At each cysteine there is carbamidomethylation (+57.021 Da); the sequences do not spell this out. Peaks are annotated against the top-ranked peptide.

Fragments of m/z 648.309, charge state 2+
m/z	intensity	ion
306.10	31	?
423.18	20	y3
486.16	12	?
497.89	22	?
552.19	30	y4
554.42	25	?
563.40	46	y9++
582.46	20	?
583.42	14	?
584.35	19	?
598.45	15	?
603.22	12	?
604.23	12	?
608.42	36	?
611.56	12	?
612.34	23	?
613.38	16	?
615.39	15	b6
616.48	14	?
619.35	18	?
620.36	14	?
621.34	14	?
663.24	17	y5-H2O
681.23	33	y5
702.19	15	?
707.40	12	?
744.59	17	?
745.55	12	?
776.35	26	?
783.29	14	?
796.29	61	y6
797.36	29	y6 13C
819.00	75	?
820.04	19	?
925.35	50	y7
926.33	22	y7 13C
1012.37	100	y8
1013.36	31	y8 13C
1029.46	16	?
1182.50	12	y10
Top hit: LGLSEDEEFTR
Probability: 99%
Formula: C55H86N14O22; Monoisotopic mass: 1294.6041 Da; Intensity explained: 47%; Bond coverage: 8 of 10; Organism: Trypanosoma cruzi; Observed mass: 1294.603 Da; Residues the ladder does not order: F9-R11

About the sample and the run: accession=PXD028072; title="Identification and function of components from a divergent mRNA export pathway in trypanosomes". Organism of origin: Trypanosoma cruzi Dm28c. Sample conditions: strain: Dm28c; genotype: wild type. The protease used was trypsin. Instrument = LTQ Orbitrap XL ETD. The fragment scans are low resolution (about ±0.5 m/z).